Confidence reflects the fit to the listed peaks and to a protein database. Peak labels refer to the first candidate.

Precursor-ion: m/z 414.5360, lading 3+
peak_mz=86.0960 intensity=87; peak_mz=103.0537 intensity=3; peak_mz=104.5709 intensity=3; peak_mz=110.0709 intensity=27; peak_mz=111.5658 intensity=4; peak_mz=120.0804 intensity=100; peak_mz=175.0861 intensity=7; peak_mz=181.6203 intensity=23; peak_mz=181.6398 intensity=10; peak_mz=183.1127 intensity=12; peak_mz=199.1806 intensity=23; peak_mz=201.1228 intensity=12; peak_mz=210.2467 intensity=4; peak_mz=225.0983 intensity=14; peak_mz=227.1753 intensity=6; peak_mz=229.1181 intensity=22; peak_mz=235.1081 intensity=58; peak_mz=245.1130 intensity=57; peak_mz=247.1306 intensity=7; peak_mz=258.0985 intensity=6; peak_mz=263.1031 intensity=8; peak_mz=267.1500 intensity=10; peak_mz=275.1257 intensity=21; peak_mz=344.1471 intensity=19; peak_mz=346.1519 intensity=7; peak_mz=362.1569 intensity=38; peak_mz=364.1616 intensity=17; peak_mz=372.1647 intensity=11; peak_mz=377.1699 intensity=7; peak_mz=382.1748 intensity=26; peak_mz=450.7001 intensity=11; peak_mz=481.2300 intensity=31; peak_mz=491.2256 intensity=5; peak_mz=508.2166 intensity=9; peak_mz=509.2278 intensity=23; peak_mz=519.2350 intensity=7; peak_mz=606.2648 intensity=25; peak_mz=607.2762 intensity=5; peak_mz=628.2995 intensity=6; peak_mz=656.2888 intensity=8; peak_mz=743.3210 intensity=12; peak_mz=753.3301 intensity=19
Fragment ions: 245.1130 y2 | 382.1748 y3 | 519.2350 y4 | 606.2648 y5 | 753.3301 y6 | 377.1699 y6^2 | 450.7001 y7^2 | 508.2166 y8^2 | 227.1753 b2 | 364.1616 y3-18 | 199.1806 a2 | 201.1228 int(LD-28) | 225.0983 int(SH) | 229.1181 int(LD) | 235.1081 int(FS) | 247.1306 int(HH-28) | 263.1031 int(DF) | 275.1257 int(HH) | 344.1471 int(SHH-18) | 362.1569 int(SHH) | 372.1647 int(FSH) | 509.2278 int(FSHH) | 86.0960 imm(L/I) | 110.0709 imm(H) | 120.0804 imm(F)
Leading candidate: ILDFFSHHPE
Estimated confidence: secure
Modified residues: none
Error: -1.2 ppm
Share of listed intensity explained: 81%
Cleavages seen: 7 of 9
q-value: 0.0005
Neutral mass: 1240.586 Da
Termini: one end was not made by the enzyme
Order taken from the database: P9-E10

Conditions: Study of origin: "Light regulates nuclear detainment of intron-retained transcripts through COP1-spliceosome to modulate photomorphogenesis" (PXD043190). Species of origin: Arabidopsis thaliana. Recorded for this sample: genotype: DCS1 overexpression (YFP tag); treatment: immunoprecipitation bait DCS1 (YFP tag). The peptides come from proteins digested with trypsin. Data were collected with HCD fragmentation on Orbitrap Fusion.